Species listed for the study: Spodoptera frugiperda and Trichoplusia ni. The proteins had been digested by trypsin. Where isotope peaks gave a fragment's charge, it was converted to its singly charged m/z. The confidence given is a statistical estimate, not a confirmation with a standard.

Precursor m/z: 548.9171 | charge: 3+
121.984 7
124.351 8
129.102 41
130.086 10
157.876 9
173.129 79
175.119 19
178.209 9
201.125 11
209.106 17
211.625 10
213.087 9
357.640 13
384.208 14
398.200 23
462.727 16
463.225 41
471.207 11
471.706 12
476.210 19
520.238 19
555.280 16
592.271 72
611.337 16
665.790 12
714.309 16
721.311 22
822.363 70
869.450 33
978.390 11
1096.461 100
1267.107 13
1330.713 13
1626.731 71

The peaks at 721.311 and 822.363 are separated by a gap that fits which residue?
The distance between the peaks is 101.052, which fits the residue mass of threonine (T), 101.048.

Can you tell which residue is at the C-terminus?
Arginine, i.e. R.

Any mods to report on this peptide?
No reportable modification.

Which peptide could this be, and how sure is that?
SLNHAYHTEEGSGSR
Match confidence: 99%
Not ruled out: none in contention

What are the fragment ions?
{"173.129": "a2", "175.119": "y1", "201.125": "b2", "209.106": "internal HA", "462.727": "b8++", "463.225": "y5", "471.207": "y9-H2O++", "471.706": "y9-NH3++", "592.271": "y6", "665.790": "y12++", "714.309": "y13-NH3++", "721.311": "y7", "822.363": "y8"}

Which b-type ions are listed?
b2 and b8.